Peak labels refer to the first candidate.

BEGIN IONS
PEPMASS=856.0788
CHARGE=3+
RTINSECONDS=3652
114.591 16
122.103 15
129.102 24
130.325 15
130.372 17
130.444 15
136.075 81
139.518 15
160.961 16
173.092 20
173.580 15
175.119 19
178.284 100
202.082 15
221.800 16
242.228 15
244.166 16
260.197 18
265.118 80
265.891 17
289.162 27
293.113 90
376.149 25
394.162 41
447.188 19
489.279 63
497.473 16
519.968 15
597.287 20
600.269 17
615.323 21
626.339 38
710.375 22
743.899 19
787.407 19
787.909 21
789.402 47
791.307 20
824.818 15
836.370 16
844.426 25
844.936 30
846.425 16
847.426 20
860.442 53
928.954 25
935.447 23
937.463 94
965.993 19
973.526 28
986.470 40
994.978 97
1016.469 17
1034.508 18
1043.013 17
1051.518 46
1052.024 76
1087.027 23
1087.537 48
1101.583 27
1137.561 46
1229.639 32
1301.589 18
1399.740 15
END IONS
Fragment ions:
  136.075 immonium Y
  173.092 int(TA)
  175.119 y1
  202.082 int(NS)
  265.118 a2
  289.162 y2
  293.113 b2
  376.149 b3-H2O
  394.162 b3
  447.188 b4-H2O
  489.279 y4
  615.323 y10 2+
  626.339 y5
  743.899 y13 2+
  787.407 y14 2+
  787.909 y14 2+ isotope
  789.402 y6
  844.426 y15 2+
  860.442 y7
  928.954 y17-NH3 2+
  937.463 y17 2+
  973.526 y8
  986.470 y18-NH3 2+
  994.978 y18 2+
  1043.013 y19-NH3 2+
  1051.518 y19 2+
  1052.024 y19 2+ isotope
  1087.027 y20 2+
  1087.537 y20 2+ isotope
  1101.583 y9
  1137.561 y21 2+
  1229.639 y10
  1399.740 y12
Peptide matches: {"YETALDGENSSGLQQLAYHTVNR": 0.99}
PTMs: none
Formula: C109H168N32O40
Monoisotopic mass: 2565.2096 Da
Mass error: +2.0 ppm
Cleavages seen: 18 of 22
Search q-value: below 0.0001
Observed mass: 2565.215 Da

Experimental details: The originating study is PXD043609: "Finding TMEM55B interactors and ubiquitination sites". The sample is from Homo sapiens. Conditions of this sample: strain: U2OS; material: cells; genotype: overexpression of TMEM55B-GFP; extract: GFP immunoprecipitation, gel bands. The enzyme used for digestion was trypsin. MS2 spectra: HCD, acquired on Orbitrap Fusion Lumos.